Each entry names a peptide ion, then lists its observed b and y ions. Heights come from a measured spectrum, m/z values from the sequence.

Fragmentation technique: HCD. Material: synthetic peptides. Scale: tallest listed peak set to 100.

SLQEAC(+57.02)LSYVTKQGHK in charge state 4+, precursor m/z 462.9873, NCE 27
524.283 (I=100.00) y9 2+
580.825 (I=68.99) y10 2+
660.840 (I=33.01) y11 2+
480.767 (I=32.01) y8 2+
201.123 (I=25.00) b2
399.235 (I=20.00) y7 2+
698.394 (I=20.00) y6
529.262 (I=18.99) b5
458.225 (I=18.01) b4
147.113 (I=13.00) y1
797.463 (I=13.00) y7
689.292 (I=11.00) b6
696.359 (I=9.00) y12 2+
329.182 (I=8.00) b3
440.896 (I=7.00) y11 3+
469.252 (I=6.00) y4
349.701 (I=5.00) y6 2+
464.575 (I=5.00) y12 3+
597.347 (I=5.00) y5
341.193 (I=3.00) y3
349.858 (I=3.00) y9 3+
387.552 (I=3.00) y10 3+
960.526 (I=3.00) y8
1047.558 (I=3.00) y9
284.172 (I=2.00) y2
550.275 (I=2.00) y14 3+
760.880 (I=2.00) y13 2+

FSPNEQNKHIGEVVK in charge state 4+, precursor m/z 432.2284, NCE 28
497.935 (I=100.00) y13 3+
526.946 (I=30.00) y14 3+
697.873 (I=20.00) y12 2+
235.108 (I=13.00) b2
147.113 (I=10.00) y1
531.314 (I=10.00) y5
391.232 (I=7.00) y7 2+
640.852 (I=7.00) y11 2+
644.398 (I=7.00) y6
781.457 (I=4.00) y7
246.181 (I=3.00) y2
465.584 (I=3.00) y12 3+
345.250 (I=2.00) y3
512.301 (I=2.00) y9 2+
322.703 (I=1.00) y6 2+
576.330 (I=1.00) y10 2+

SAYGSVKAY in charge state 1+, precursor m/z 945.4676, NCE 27
764.394 (I=100.00) b8
381.213 (I=68.99) y3
466.193 (I=24.00) b5
565.262 (I=18.01) b6
693.357 (I=16.00) b7
787.398 (I=16.00) y7
480.282 (I=15.00) y4
624.335 (I=12.00) y6
379.161 (I=11.00) b4
322.140 (I=6.00) b3
567.314 (I=5.00) y5

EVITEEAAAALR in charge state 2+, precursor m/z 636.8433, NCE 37
931.484 (I=100.00) y9
229.118 (I=70.90) b2
701.394 (I=62.01) y7
572.352 (I=59.47) y6
830.437 (I=53.17) y8
1044.568 (I=35.45) y10
501.314 (I=34.18) y5
175.119 (I=29.13) y1
430.277 (I=24.05) y4
359.240 (I=13.93) y3
342.202 (I=11.40) b3
288.203 (I=7.59) y2
443.250 (I=2.53) b4

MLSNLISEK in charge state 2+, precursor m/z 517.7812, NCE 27
790.430 (I=100.00) y7
903.515 (I=27.00) y8
245.132 (I=21.00) b2
363.187 (I=12.00) y3
703.398 (I=9.00) y6
476.271 (I=7.00) y4
589.356 (I=5.00) y5
452.261 (I=3.00) y8 2+
147.113 (I=2.00) y1
276.155 (I=2.00) y2
332.164 (I=2.00) b3
559.291 (I=2.00) b5

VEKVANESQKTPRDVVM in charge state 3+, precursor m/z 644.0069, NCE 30
851.451 (I=100.00) y15 2+
787.404 (I=77.49) y14 2+
737.870 (I=70.02) y13 2+
716.376 (I=35.01) y6
150.058 (I=30.00) y1
817.424 (I=30.00) y7
229.118 (I=27.49) b2
890.981 (I=27.49) b16 2+
841.447 (I=22.50) b15 2+
915.973 (I=22.50) y16 2+
456.282 (I=17.50) b4
945.519 (I=12.50) y8
357.213 (I=10.00) b3
580.808 (I=10.00) y10 2+
702.351 (I=10.00) y12 2+
791.913 (I=10.00) b14 2+
607.822 (I=7.50) b11 2+
249.127 (I=5.00) y2
473.263 (I=5.00) y8 2+
527.319 (I=5.00) b5
770.404 (I=5.00) b7
557.299 (I=2.50) b10 2+
645.330 (I=2.50) y11 2+
985.495 (I=2.50) b9
1160.609 (I=2.50) y10